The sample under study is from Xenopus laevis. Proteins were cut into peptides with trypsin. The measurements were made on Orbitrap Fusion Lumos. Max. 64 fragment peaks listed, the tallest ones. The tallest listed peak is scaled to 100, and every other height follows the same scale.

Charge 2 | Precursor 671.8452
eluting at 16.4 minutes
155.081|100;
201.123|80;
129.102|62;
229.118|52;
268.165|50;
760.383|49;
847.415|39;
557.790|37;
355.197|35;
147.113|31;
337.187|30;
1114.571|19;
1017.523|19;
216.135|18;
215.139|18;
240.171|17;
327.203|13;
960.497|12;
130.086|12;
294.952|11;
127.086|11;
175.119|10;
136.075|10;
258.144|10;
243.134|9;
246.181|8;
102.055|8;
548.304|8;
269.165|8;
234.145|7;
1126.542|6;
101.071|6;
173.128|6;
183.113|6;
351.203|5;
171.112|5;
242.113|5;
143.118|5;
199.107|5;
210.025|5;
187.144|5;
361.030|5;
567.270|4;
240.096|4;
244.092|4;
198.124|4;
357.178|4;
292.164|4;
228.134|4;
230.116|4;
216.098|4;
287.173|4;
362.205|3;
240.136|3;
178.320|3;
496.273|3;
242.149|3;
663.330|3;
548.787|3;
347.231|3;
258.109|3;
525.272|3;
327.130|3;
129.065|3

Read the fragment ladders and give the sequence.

The neutral mass is 1341.676 Da for the 2+ precursor at m/z 671.8452.

Start at 19.018 (water plus a proton) and follow the y series from the C-terminus:
y1 147.113: +128.095 = K
y2 246.181: +99.068 = V
y3 347.231: +101.050 = T
y5 548.304: +201.073 = a gap that fits N + S (order open)
y6 663.330: +115.026 = D
y7 760.383: +97.053 = P
y8 847.415: +87.032 = S
y9 960.497: +113.082 = L/I
y10 1017.523: +57.026 = G
y11 1114.571: +97.048 = P
Subtract the last y ion from the whole peptide (MH+): 228.11 = a gap that fits D + L/I, or E + V, or M + P (order open)

b series, read from the N-terminus, beginning at a proton (1.007):
b2 229.118: +228.111 = a gap that fits D + L/I, or E + V, or M + P (order open)
b? 496.273: +267.155 = residues left unassigned

Reading, N- to C-terminus: <gap 228.111>PGLSPD<gap 201.073>TVK (unresolved stretches are given as masses). Any L could be I.

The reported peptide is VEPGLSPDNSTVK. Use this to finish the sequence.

VE weighs 228.111, for the gap of 228.111.
NS weighs 201.075, for the gap of 201.073.
Calculated mass 1341.678 Da; observed 1341.676 Da.

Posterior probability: 99%
Labelled peaks: 147.11 [y1], 246.18 [y2], 347.23 [y3], 548.30 [y5], 663.33 [y6], 760.38 [y7], 847.42 [y8], 960.50 [y9], 1017.52 [y10], 1114.57 [y11], 557.79 [y11 2+], 229.12 [b2], 496.27 [b5], 129.10 [y1-H2O], 130.09 [y1-NH3], 548.79 [y11-H2O 2+], 201.12 [a2], 127.09 [PG-CO internal], 143.12 [GL-CO internal], 155.08 [PG internal], 171.11 [GL internal], 240.14 [GLS-H2O internal], 258.14 [GLS internal], 268.17 [PGL internal], 327.13 [PDN internal], 355.20 [PGLS internal], 102.06 [imm(E)]